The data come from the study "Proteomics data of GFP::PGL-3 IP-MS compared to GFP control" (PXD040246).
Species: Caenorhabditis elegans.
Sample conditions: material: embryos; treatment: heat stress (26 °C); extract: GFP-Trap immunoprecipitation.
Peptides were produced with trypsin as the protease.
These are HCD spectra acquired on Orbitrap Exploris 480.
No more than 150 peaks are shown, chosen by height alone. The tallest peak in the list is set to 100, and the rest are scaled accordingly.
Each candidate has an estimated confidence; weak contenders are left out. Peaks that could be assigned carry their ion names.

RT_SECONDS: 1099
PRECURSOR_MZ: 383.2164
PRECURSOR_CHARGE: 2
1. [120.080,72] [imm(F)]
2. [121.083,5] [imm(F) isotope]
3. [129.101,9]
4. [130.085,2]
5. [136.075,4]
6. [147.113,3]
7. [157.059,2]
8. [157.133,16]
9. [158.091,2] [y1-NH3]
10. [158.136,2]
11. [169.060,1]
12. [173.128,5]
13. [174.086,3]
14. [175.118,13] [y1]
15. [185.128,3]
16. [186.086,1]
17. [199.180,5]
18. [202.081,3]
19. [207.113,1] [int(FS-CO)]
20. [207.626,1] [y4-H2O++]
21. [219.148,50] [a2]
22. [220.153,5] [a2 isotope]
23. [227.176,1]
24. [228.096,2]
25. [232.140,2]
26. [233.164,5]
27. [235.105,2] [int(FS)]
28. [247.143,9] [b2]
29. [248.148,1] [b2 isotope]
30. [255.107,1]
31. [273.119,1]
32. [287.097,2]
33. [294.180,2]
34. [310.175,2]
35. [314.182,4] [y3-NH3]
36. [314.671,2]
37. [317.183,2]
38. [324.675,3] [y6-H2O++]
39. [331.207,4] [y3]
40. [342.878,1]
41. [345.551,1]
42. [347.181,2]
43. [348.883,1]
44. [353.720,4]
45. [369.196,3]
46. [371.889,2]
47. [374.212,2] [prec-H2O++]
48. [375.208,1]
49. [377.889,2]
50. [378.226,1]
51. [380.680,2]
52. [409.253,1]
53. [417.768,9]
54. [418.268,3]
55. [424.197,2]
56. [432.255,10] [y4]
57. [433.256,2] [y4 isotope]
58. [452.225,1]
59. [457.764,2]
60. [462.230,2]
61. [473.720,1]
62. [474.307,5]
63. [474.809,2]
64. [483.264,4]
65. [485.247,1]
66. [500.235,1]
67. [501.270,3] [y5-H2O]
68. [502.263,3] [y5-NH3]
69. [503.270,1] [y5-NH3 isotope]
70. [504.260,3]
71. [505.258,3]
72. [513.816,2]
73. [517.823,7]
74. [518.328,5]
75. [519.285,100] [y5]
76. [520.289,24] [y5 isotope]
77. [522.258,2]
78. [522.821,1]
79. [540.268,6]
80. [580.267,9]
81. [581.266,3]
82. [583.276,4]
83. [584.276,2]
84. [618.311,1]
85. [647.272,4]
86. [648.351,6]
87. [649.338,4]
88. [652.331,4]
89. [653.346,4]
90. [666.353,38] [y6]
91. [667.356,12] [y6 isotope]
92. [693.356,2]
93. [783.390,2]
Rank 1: VFSTGVR
Reliability: firm
Other contenders: none found
PTMs: none | Chemical formula: C34H56N10O10 | Intensity explained: 64% | Backbone bonds with an ion: 5 of 6 | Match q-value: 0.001 | From protein: TraB domain-containing protein (CELE_F38A5.2, H2KZA2) | Location: 417-423 | Observed mass: 764.418 Da